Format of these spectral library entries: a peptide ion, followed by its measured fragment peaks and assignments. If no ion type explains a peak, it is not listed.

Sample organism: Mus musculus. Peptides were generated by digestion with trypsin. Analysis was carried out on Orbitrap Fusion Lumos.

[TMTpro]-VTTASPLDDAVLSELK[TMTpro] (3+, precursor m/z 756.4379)
(183.149,10) "internal PL-CO"
(211.143,7) "internal PL"
(305.214,11) "cleaved tag"
(326.170,21) "internal PLD"
(404.282,17) "b1"
(413.203,4) "internal SPLD"
(441.197,55) "internal PLDD"
(451.319,51) "y1"
(505.330,9) "b2"
(512.234,11) "internal PLDDA"
(564.403,36) "y2"
(606.377,12) "b3"
(659.404,5) "b4-H2O"
(677.414,32) "b4"
(693.445,11) "y3"
(736.450,5) "a5"
(746.435,34) "b5-H2O"
(763.444,4) "y4-NH3"
(764.446,100) "b5"
(780.477,28) "y4"
(843.487,6) "b6-H2O"
(893.561,16) "y5"
(974.583,5) "b7"
(1089.609,7) "b8"
(1186.626,10) "b9-H2O"
(1204.635,6) "b9"
(1257.664,4) "b10-H2O"
(1275.673,16) "b10"
Confidence: 99%

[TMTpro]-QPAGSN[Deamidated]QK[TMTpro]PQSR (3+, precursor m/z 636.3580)
(158.092,5) "y1-NH3"
(175.119,24) "y1"
(226.118,9) "internal PAG"
(262.151,4) "y2"
(305.214,24) "cleaved tag"
(405.278,20) "a1"
(428.177,5) "internal PAGSN[Deamidated]"
(433.273,59) "b1"
(470.235,11) "y4-NH3"
(487.262,28) "y4"
(601.362,4) "b3"
(710.905,4) "b8 2+"
(860.443,7) "b6"
(1030.594,4) "y6-NH3"
(1047.621,30) "y6"
(1306.699,10) "y9"
(1377.737,5) "y10"
(1474.790,100) "y11"
Confidence: 98%

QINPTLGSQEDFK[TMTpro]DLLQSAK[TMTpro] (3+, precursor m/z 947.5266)
(120.080,11) "imm(F)"
(171.112,31) "internal LG"
(181.097,36) "internal PT-H2O"
(199.107,31) "internal PT"
(212.103,24) "internal NP"
(214.155,90) "a2"
(224.139,30) "b2-H2O"
(225.123,33) "b2-NH3"
(242.149,29) "b2"
(295.140,31) "internal NPT-H2O"
(305.214,77) "cleaved tag"
(313.150,11) "internal NPT"
(338.182,61) "b3-H2O"
(339.166,40) "b3-NH3"
(356.192,22) "b3"
(451.320,100) "y1"
(522.357,40) "y2"
(548.336,15) "internal K[TMTpro]D"
(609.388,97) "y3"
(695.404,21) "internal DFK[TMTpro]"
(719.437,15) "y4-H2O"
(720.420,30) "y4-NH3"
(737.447,69) "y4"
(755.975,12) "y8 2+"
(808.488,14) "internal FK[TMTpro]DL"
(810.431,11) "internal DFK[TMTpro]D"
(850.531,36) "y5"
(951.543,12) "y11 2+"
(963.614,32) "y6"
(1078.642,18) "y7"
(1658.012,27) "y9"
(2117.176,15) "y13"
(2174.192,40) "y14"
(2287.274,14) "y15"
(2485.378,16) "y17"
Confidence: 99%

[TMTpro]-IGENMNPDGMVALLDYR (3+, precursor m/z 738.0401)
(136.075,6) "imm(Y)"
(158.092,3) "y1-NH3"
(175.118,14) "y1"
(185.092,4) "internal PD-CO"
(213.086,12) "internal PD"
(270.108,30) "internal PDG"
(305.214,18) "cleaved tag"
(321.155,8) "y2-NH3"
(338.182,100) "y2"
(390.303,11) "a1"
(401.150,8) "internal PDGM"
(418.298,39) "b1"
(436.182,4) "y3-NH3"
(453.208,7) "y3"
(475.319,15) "b2"
(566.292,7) "y4"
(571.255,3) "internal PDGMVA"
(576.367,6) "a3"
(604.362,32) "b3"
(679.376,11) "y5"
(690.409,10) "a4"
(718.405,88) "b4"
(750.413,36) "y6"
(821.450,10) "a5"
(849.440,16) "b5"
(849.483,20) "y7"
(935.492,5) "a6"
(946.462,5) "b6-NH3"
(963.486,34) "b6"
(980.522,7) "y8"
(1037.543,38) "y9"
(1152.569,19) "y10"
(1158.541,5) "b8-NH3"
(1215.564,3) "b9-NH3"
(1249.622,44) "y11"
(1363.661,3) "y12"
Confidence: 99%